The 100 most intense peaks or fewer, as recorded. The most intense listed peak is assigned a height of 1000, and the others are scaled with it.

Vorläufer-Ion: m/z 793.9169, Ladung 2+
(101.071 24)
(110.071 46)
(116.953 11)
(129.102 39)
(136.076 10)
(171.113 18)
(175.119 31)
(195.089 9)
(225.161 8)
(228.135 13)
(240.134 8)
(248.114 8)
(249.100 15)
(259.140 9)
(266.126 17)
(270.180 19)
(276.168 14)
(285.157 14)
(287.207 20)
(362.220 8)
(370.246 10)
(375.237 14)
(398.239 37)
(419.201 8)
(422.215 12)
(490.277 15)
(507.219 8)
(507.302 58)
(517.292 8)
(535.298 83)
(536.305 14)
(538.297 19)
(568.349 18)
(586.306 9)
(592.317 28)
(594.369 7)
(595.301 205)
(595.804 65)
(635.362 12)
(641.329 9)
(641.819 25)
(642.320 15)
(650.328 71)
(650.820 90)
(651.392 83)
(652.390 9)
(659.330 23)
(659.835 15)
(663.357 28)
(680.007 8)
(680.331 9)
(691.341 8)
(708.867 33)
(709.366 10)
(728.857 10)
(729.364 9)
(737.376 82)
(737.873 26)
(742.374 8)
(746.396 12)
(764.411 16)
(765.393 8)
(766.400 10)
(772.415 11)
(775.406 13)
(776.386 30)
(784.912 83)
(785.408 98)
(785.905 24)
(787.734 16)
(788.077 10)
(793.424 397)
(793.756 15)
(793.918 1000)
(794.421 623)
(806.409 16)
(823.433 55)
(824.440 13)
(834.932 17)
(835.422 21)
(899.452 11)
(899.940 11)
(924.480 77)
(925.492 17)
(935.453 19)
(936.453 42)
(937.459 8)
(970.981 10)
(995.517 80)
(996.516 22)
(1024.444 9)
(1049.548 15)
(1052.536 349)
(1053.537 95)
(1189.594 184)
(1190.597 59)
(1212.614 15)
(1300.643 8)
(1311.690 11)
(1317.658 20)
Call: IGVQHGATGDIYVTR - 99%
Elemental formula: C69H111N21O22
Calculated monoisotopic mass: 1585.8213 Da
Error: -1.3 ppm
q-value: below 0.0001
Protein: Putative glutamine transport system permease protein GlnP (Amuc_1446, B2UKZ5)
Residues: 138-152
Observed mass: 1585.819 Da
Order taken from the database: none
Fragment matches: 101.071 -> imm(Q), 110.071 -> imm(H), 136.076 -> imm(Y), 171.113 -> b2, 175.119 -> y1, 195.089 -> HG internal, 228.135 -> VQ internal, 259.140 -> y2-NH3, 266.126 -> QH internal, 270.180 -> b3, 276.168 -> y2, 285.157 -> GVQ internal, 370.246 -> a4, 375.237 -> y3, 398.239 -> b4, 422.215 -> GVQH internal, 507.302 -> a5, 517.292 -> b5-H2O, 535.298 -> b5, 536.305 -> b5 M+1, 538.297 -> y4, 586.306 -> y11-H2O^2, 592.317 -> b6, 595.301 -> y11^2, 595.804 -> y11^2 M+1, 635.362 -> a7, 650.328 -> y12-H2O^2, 650.820 -> y12-NH3^2, 651.392 -> y5, 652.390 -> y5 M+1, 659.330 -> y12^2, 659.835 -> y12^2 M+1, 663.357 -> b7, 708.867 -> y13^2, 709.366 -> y13^2 M+1, 728.857 -> y14-NH3^2, 729.364 -> y14-NH3^2 M+1, 737.376 -> y14^2, 737.873 -> y14^2 M+1, 746.396 -> b8-H2O, 764.411 -> b8, 766.400 -> y6, 784.912 -> prec-H2O^2, 785.408 -> prec-NH3^2, 785.905 -> prec-NH3^2 M+1, 793.918 -> prec^2, 794.421 -> prec^2 M+1, 806.409 -> y7-NH3, 823.433 -> y7, 824.440 -> y7 M+1, 924.480 -> y8, 936.453 -> b10, 937.459 -> b10 M+1, 995.517 -> y9, 996.516 -> y9 M+1, 1049.548 -> b11, 1052.536 -> y10, 1053.537 -> y10 M+1, 1189.594 -> y11, 1190.597 -> y11 M+1, 1212.614 -> b12, 1300.643 -> y12-NH3, 1311.690 -> b13, 1317.658 -> y12

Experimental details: The sample comes from Akkermansia muciniphila ATCC BAA-835. Recorded for this sample: strain: MucT (ATCC BAA-835); material: cells; medium: basal medium; treatment: vehicle control; time: 21 h. The proteins underwent trypsin digestion. Which instrument and fragmentation? Orbitrap Exploris 480 and HCD.